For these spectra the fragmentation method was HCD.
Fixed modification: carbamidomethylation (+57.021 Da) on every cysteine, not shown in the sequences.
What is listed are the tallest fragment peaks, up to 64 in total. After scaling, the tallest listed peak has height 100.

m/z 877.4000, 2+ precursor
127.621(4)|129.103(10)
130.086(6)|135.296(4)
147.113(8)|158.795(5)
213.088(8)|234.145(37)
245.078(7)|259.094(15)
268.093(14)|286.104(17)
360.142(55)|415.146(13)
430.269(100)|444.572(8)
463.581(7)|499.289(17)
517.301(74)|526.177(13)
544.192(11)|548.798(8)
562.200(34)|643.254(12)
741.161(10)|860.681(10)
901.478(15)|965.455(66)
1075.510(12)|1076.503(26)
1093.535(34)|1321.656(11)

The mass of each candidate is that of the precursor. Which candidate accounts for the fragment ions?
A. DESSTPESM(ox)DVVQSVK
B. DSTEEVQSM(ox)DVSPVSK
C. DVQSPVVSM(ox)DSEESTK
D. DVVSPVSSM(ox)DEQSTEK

Selected: B, DSTEEVQSM(ox)DVSPVSK.

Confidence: very strong, 99%
Peak labels: 129.103 (y1-H2O), 130.086 (y1-NH3), 147.113 (y1), 234.145 (y2), 259.094 (EE internal), 286.104 (b3-H2O), 360.142 (TEE internal), 415.146 (b4-H2O), 430.269 (y4), 499.289 (y5-H2O), 517.301 (y5), 544.192 (b5-H2O), 562.200 (b5), 643.254 (b6-H2O), 965.455 (y9), 1075.510 (y10-H2O), 1076.503 (y10-NH3), 1093.535 (y10), 1321.656 (y12)